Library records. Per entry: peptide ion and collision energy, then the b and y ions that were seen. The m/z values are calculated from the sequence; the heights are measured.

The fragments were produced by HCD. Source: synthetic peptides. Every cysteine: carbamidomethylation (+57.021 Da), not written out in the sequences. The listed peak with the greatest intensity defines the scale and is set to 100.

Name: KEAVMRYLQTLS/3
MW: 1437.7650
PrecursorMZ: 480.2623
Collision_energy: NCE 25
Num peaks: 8
106.050 23 y1
219.134 6 y2
329.182 1 b3
428.250 1 b4
496.273 7 b8 2+
560.303 25 b9 2+
610.826 100 b10 2+
667.368 31 b11 2+

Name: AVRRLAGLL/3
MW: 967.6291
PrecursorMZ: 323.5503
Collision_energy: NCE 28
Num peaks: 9
132.102 31 y1
171.113 1 b2
242.161 6 b4 2+
298.703 2 b5 2+
327.214 1 b3
334.222 4 b6 2+
362.732 100 b7 2+
419.275 22 b8 2+
724.458 12 b7

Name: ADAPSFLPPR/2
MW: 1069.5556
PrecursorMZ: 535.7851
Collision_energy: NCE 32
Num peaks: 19
175.119 11 y1
187.071 24 b2
258.108 9 b3
272.172 5 y2
315.192 1 y5 2+
355.161 1 b4
358.708 1 y6 2+
369.224 100 y3
407.235 76 y7 2+
442.193 1 b5
442.753 6 y8 2+
482.309 33 y4
589.262 1 b6
629.377 39 y5
702.346 2 b7
716.409 64 y6
813.462 61 y7
884.499 8 y8
999.526 1 y9

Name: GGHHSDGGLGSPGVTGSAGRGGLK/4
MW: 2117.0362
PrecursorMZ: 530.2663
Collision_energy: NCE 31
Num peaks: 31
115.050 1 b2
147.113 9 y1
252.109 2 b3
353.139 9 b8 2+
386.219 63 y13 3+
389.168 2 b4
401.730 4 y9 2+
409.681 13 b9 2+
415.230 5 y14 3+
438.191 21 b10 2+
452.254 22 y10 2+
481.707 16 b11 2+
501.788 6 y11 2+
530.299 68 y12 2+
558.745 2 b13 2+
578.825 100 y13 2+
582.275 2 b20 3+
587.362 3 y6
591.227 5 b6
622.341 11 y14 2+
648.248 2 b7
650.852 26 y15 2+
658.399 4 y7
705.270 26 b8
745.432 3 y8
802.453 12 y9
818.354 9 b9
875.375 10 b10
903.501 17 y10
962.407 8 b11
1002.569 2 y11

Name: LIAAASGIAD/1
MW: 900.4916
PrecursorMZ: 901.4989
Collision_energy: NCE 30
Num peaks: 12
205.082 14 y2
227.175 30 b2
298.213 60 b3
369.250 47 b4
440.287 34 b5
462.219 10 y5
527.319 13 b6
533.257 7 y6
584.340 100 b7
604.294 7 y7
697.424 20 b8
768.461 5 b9

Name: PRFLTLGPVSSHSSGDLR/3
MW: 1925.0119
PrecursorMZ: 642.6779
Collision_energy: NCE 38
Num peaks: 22
175.119 49 y1
201.118 9 b3 2+
254.161 8 b2
288.203 100 y2
386.191 6 y7 2+
473.223 5 y9 2+
514.314 7 b4
547.283 13 y5
599.794 3 y12 2+
615.361 11 b5
634.315 40 y6
690.375 4 b13 2+
728.445 7 b6
771.374 9 y7
785.467 55 b7
819.915 3 b16 2+
858.406 9 y8
876.457 3 b17 2+
945.438 18 y9
981.588 4 b9
1044.507 4 y10
1155.652 4 b11